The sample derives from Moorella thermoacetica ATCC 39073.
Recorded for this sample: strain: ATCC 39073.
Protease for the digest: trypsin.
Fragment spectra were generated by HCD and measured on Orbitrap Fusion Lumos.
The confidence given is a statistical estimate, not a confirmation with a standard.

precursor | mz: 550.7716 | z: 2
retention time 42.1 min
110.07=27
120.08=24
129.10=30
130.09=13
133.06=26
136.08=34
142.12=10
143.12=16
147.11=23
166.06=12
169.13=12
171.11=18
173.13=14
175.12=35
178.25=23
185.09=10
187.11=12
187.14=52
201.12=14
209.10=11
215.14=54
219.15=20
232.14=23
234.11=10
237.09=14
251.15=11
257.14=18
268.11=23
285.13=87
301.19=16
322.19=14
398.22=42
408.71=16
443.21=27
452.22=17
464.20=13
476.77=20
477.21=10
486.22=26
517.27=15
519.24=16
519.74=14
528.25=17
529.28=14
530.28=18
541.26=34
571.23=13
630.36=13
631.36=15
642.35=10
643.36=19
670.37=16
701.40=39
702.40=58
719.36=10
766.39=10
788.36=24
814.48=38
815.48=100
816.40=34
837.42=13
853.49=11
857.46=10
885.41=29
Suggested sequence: FHLPAAETTN - 0.99
Elemental formula: C49H73N13O16; Precursor error: -1.1 ppm; Share of listed intensity explained: 20%; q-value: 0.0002; Residues the ladder does not order: F1-H2, P4-A6
Annotated peaks: {"110.07": "immonium H", "120.08": "immonium F", "133.06": "y(1)", "234.11": "y(2)", "257.14": "a(2)", "285.13": "b(2)", "398.22": "b(3)", "464.20": "y(4)", "766.39": "b(7)", "816.40": "y(8)"}